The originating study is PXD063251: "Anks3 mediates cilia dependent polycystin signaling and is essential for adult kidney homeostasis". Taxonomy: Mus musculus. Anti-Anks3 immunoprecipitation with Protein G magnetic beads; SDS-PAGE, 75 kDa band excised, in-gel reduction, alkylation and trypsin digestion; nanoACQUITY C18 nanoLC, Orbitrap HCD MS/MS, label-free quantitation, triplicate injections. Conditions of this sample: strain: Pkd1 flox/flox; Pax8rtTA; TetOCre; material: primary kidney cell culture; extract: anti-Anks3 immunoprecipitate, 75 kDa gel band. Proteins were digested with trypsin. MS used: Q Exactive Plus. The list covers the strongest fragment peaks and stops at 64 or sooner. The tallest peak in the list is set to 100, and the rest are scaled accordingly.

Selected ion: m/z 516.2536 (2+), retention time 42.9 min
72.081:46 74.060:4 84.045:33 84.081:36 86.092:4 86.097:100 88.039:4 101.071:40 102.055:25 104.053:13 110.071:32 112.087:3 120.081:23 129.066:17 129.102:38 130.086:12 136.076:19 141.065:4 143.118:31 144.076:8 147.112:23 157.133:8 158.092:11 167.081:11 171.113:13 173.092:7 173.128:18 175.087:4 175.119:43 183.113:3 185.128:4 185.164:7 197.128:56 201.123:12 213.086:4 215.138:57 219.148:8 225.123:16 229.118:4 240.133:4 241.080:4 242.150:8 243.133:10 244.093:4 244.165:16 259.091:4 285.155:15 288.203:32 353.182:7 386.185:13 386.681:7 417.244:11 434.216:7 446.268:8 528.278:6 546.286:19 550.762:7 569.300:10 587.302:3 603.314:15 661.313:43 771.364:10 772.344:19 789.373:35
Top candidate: EIQDEELR
How sure: 0.99
Elemental formula: C42H70N12O18; Calculated mass: 1030.4931 Da; Cleavages seen: 6 of 7; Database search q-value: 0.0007; Measured neutral mass: 1030.493 Da; Residues whose order the peaks leave open: E1-I2
Peak assignments:
72.081 46 ?
74.060 4 ?
84.045 33 immonium E-H2O
84.081 36 ?
86.092 4 ?
86.097 100 immonium L/I
88.039 4 immonium D
101.071 40 immonium Q
102.055 25 a1
104.053 13 ?
110.071 32 ?
112.087 3 immonium R-NH3
120.081 23 ?
129.066 17 ?
129.102 38 ?
130.086 12 ?
136.076 19 ?
141.065 4 ?
143.118 31 ?
144.076 8 ?
147.112 23 ?
157.133 8 ?
158.092 11 y1-NH3
167.081 11 ?
171.113 13 ?
173.092 7 ?
173.128 18 ?
175.087 4 ?
175.119 43 y1
183.113 3 ?
185.128 4 ?
185.164 7 ?
197.128 56 ?
201.123 12 ?
213.086 4 ?
215.138 57 a2
219.148 8 ?
225.123 16 b2-H2O
229.118 4 ?
240.133 4 ?
241.080 4 EE-H2O internal
242.150 8 IQ internal
243.133 10 b2
244.093 4 QD internal
244.165 16 ?
259.091 4 EE internal
285.155 15 ?
288.203 32 y2
353.182 7 b3-H2O
386.185 13 y6-H2O++
386.681 7 ?
417.244 11 y3
434.216 7 ?
446.268 8 ?
528.278 6 y4-H2O
546.286 19 y4
550.762 7 ?
569.300 10 ?
587.302 3 ?
603.314 15 ?
661.313 43 y5
771.364 10 y6-H2O
772.344 19 y6-NH3
789.373 35 y6